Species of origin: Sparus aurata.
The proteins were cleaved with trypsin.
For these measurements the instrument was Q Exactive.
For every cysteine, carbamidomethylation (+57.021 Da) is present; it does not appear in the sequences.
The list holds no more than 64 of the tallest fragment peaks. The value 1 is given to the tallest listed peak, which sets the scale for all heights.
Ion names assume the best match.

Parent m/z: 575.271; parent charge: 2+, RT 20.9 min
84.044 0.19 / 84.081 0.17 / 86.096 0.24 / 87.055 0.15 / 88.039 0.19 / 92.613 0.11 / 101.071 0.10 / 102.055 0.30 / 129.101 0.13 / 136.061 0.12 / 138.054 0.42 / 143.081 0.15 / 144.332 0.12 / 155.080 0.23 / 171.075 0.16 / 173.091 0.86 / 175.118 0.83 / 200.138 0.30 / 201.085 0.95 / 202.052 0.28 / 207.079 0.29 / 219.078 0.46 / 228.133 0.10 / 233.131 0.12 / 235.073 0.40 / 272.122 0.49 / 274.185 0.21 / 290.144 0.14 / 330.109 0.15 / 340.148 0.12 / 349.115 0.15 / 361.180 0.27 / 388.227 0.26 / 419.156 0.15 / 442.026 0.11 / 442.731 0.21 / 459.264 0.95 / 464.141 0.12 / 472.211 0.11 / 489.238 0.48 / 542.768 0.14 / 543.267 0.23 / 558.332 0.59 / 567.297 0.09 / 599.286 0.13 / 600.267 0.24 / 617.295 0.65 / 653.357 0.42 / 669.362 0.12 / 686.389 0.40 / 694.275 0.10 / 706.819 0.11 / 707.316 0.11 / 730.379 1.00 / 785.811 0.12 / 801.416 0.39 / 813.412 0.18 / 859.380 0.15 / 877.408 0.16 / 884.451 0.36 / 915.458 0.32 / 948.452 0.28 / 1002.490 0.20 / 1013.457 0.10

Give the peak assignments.
y1 (175.12), y2 (274.19), y3 (388.23), y4 (459.26), y5 (558.33), y6 (686.39), y7 (801.42), y8 (915.46), y9 (1002.49), b2 (235.07), b3 (349.12), b4 (464.14), y6-17 (669.36), b2-64 (171.08), a2 (207.08), prec-64^2+ (543.27), imm Q-17 (84.04), imm N (87.06), imm D (88.04), imm Q (101.07)

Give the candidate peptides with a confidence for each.
M[+15.9949]SNDQVANVR
Posterior probability: 99%

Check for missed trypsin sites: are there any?
Zero.

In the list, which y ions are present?
y1, y2, y3, y4, y5, y6, y7, y8 and y9.

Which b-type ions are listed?
b2, b3 and b4.